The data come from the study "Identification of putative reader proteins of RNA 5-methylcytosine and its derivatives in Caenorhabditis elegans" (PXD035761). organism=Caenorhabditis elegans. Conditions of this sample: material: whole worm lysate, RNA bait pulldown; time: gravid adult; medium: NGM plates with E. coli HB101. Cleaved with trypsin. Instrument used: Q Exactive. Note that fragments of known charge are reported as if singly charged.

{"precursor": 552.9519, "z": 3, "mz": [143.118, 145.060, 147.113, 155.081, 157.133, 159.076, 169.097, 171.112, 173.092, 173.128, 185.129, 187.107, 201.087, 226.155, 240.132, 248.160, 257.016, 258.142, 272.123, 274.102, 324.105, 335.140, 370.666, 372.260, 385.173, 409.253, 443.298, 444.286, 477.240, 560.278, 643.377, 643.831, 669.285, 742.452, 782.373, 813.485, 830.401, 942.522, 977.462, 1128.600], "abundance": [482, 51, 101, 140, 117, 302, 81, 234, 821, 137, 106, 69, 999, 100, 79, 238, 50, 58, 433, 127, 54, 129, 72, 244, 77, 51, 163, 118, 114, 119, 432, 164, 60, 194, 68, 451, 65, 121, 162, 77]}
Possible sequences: {"AEAVSADAEAVAEAPKK": 0.99}
Chemical formula: C70H117N19O27
Calculated mass: 1655.8366 Da
Precursor error: -1.7 ppm
Matched intensity: 73%
Bond coverage: 11 of 16
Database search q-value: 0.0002
Protein match: RRM domain-containing protein (rbm-34, Q95QL3)
Location: 10-26
Protein's organism: Caenorhabditis elegans
Order taken from the database: A1-E2, S5-A6, D7-A8, A12-E13, P15-K16
Peak identities: [(143.118, "internal AV-CO"), (147.113, "y1+"), (159.076, "internal SA"), (169.097, "internal AP"), (171.112, "internal AV"), (173.092, "a2+"), (187.107, "internal VS"), (201.087, "b2+"), (226.155, "internal PK"), (272.123, "b3+"), (274.102, "internal SAD"), (372.260, "y3+"), (443.298, "y4+"), (643.377, "y6+"), (643.831, "y13++"), (742.452, "y7+"), (813.485, "y8+"), (942.522, "y9+"), (1128.600, "y11+")]